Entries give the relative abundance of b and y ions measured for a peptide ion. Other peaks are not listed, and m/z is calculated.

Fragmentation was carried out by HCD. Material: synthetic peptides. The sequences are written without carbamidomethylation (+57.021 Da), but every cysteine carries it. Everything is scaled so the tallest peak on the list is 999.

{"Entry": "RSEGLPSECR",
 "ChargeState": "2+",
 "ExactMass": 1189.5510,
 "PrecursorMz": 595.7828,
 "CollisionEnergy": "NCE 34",
 "Mz": [1034.457,1016.447,947.425,856.416,818.383,761.361,727.373,648.277,543.289,464.192,430.204,373.183,335.150,320.674,244.140,175.119],
 "relInt": [389,133,122,753,306,59,161,308,488,17,67,207,999,13,52,287],
 "ion": ["y_9+","b_9+","y_8+","b_8+","y_7+","y_6+","b_7+","y_5+","b_5+","y_3+","b_4+","b_3+","y_2+","b_6++","b_2+","y_1+"]}

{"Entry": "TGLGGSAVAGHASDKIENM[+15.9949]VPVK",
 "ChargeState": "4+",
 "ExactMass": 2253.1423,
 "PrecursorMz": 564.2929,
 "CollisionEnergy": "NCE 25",
 "Mz": [992.002,891.464,855.946,832.423,806.412,771.400,770.893,718.372,703.381,699.365,673.853,661.670,655.328,643.341,642.663,638.334,623.656,594.645,570.966,537.943,537.305,514.264,490.251,343.234,329.182,272.160,159.076,147.113],
 "relInt": [24,17,53,24,118,65,67,148,32,241,19,999,18,120,255,27,58,27,28,25,17,15,11,19,29,99,161,27],
 "ion": ["y_20++","y_17++","y_16++","y_7+","y_15++","b_10+","y_14++","y_22+++","y_6+","y_21+++","y_12++","y_20+++","b_15++","b_8+","y_19+++","y_11++","y_18+++","y_17+++","y_16+++","y_15+++","y_9++","y_14+++","b_12++","y_3+","b_4+","b_3+","b_2+","y_1+"]}

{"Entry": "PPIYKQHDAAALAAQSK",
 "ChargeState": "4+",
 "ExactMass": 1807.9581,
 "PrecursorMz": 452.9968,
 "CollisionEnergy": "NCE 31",
 "Mz": [653.351,617.362,596.809,561.291,525.772,504.278,490.253,433.241,362.203,252.642,234.145,195.113,147.113],
 "relInt": [221,94,999,489,180,870,49,531,143,46,272,21,251],
 "ion": ["b_12++","y_6+","b_11++","b_10++","b_9++","y_5+","b_8++","y_4+","y_3+","y_5++","y_2+","b_2+","y_1+"]}

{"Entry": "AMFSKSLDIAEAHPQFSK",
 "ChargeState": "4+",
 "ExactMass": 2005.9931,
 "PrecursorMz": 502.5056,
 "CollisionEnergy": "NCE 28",
 "Mz": [1014.500,943.463,880.423,829.431,814.421,785.915,743.383,721.867,678.351,645.993,621.809,606.325,602.312,564.296,553.290,524.279,509.272,507.754,472.235,407.714,381.213,372.195,303.666,234.145,203.085,147.113],
 "relInt": [71,45,61,66,77,85,104,259,131,98,140,335,999,129,198,143,13,199,38,56,38,40,10,58,158,84],
 "ion": ["y_9+","y_8+","b_8+","y_15++","y_7+","y_14++","y_6+","y_13++","y_12++","y_17+++","y_11++","y_5+","y_16+++","y_10++","y_15+++","y_14+++","y_4+","y_9++","y_8++","y_7++","y_3+","y_6++","y_5++","y_2+","b_2+","y_1+"]}

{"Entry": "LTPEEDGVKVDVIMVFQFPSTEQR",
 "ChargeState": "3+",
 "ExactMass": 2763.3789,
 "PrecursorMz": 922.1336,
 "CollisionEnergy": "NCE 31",
 "Mz": [1395.737,1369.657,1282.652,1275.631,1238.616,1183.584,1139.548,1068.557,992.480,962.503,864.421,841.394,717.353,620.300,592.296,533.268,359.180,303.178,215.139,175.119],
 "relInt": [63,54,70,46,107,55,371,94,225,154,529,67,999,63,49,43,126,117,147,192],
 "ion": ["b_13+","y_11+","b_12+","y_22++","y_10+","b_11+","y_9+","b_10+","y_8+","y_16++","y_7+","b_8+","y_6+","y_5+","b_11++","y_4+","y_6++","y_2+","b_2+","y_1+"]}

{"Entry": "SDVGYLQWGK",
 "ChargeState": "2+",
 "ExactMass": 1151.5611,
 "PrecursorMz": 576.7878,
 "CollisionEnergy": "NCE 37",
 "Mz": [1065.536,950.509,851.441,794.420,635.304,631.356,522.219,518.272,390.214,359.156,302.135,204.134,203.066,147.113],
 "relInt": [12,125,707,200,16,351,21,245,999,92,88,360,651,176],
 "ion": ["y_9+","y_8+","y_7+","y_6+","b_6+","y_5+","b_5+","y_4+","y_3+","b_4+","b_3+","y_2+","b_2+","y_1+"]}

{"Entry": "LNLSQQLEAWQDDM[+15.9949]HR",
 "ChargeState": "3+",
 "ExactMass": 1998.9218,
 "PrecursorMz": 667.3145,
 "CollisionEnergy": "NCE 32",
 "Mz": [1316.569,1203.485,1003.405,997.531,886.905,830.363,817.326,786.847,689.267,658.788,602.246,574.240,537.725,502.206,459.213,428.250,341.218,312.178,228.134,175.119],
 "relInt": [108,297,333,52,207,284,380,65,240,958,51,143,107,62,105,62,87,92,999,236],
 "ion": ["y_10+","y_9+","y_7+","b_9+","y_14++","y_13++","y_6+","y_12++","y_5+","y_10++","y_9++","y_4+","y_8++","y_7++","y_3+","b_4+","b_3+","y_2+","b_2+","y_1+"]}